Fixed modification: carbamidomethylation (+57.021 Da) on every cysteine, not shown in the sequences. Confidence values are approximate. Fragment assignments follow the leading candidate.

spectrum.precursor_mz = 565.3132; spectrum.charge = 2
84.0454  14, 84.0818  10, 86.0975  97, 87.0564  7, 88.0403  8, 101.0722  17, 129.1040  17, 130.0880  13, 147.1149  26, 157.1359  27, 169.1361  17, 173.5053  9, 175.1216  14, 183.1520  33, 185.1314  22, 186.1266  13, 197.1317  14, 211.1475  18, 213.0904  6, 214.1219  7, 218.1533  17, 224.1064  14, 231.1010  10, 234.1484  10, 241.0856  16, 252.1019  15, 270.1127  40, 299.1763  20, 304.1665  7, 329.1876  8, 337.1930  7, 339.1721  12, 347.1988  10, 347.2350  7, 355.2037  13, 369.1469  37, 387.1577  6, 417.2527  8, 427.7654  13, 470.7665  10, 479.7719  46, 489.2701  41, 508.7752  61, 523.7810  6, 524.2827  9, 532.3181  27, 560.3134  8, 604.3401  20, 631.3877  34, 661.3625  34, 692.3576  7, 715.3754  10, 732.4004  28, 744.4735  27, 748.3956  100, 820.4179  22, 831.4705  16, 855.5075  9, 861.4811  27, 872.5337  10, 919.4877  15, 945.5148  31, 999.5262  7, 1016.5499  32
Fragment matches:
y1	147.11
y2	234.15
y3	347.24
y6	692.36
y7	820.42
y8	919.49
y9	1016.55
y9++	508.78
b2	211.15
y1-H2O	129.10
y1-NH3	130.09
a2	183.15
imm E-H2O	84.05
imm K-NH3	84.08
imm L/I	86.10
imm D	88.04
imm Q	101.07
Matches:
#1 IPVQETDISK 0.99
Modifications: none
Formula: C49H84N12O18
Calculated mass: 1128.6027 Da
Error: +8.1 ppm
Share of listed intensity explained: 31%
Bond coverage: 7 of 9
Protein: 4-hydroxy-4-methyl-2-oxoglutarate aldolase (YER010C, P40011)
Position in protein: 185-194
Neutral mass: 1128.612 Da
Probably co-isolated: DGPLSTNVEAK [z=2] - y2 218.15, b3 270.11, y3 347.20, y5 560.31, y6 661.36, y7 748.40, y8 861.48

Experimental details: This one is from Saccharomyces cerevisiae. Recorded for this sample: method: nano C18 LC, Orbitrap Fusion DDA, label-free. Protein digestion was performed with trypsin. MS/MS fragmentation: HCD.